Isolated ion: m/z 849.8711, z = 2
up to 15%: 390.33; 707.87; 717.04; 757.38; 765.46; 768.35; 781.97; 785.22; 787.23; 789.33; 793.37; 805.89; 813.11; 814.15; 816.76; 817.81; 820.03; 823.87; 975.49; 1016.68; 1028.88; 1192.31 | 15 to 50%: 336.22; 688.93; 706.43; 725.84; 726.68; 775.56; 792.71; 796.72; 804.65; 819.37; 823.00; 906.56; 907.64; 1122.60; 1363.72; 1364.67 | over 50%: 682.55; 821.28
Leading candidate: [-17.0265]-QHSPGSTDSLSNDSQR [good]
Molecular formula: C66H103N23O30 | Theoretical neutral mass: 1697.7241 Da | Share of listed intensity explained: 41% | Bond coverage: 7 of 15 | Protein's organism: Mus musculus
Interpreted peaks: b3 = 336.22, y3 = 390.33, y13^2 = 682.55, y6 = 706.43, y14-H2O^2 = 717.04, y14^2 = 725.84, b8 = 793.37, y7 = 819.37, y8 = 906.56, y8 M+1 = 907.64, b10-H2O = 975.49, y10 = 1122.60, y13 = 1363.72, y13 M+1 = 1364.67

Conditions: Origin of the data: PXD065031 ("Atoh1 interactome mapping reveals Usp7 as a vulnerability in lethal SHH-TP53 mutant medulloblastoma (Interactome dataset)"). The biological source of the sample is Mus musculus. Sample details: material: SHH medulloblastoma tumor; health: SHH medulloblastoma; extract: Flag/HA tandem affinity purification, on-bead trypsin digest. Proteolysis: trypsin. For these measurements the instrument was LTQ Orbitrap Velos and fragmentation was done by CID. Expect fragment mass errors of up to 0.5 m/z.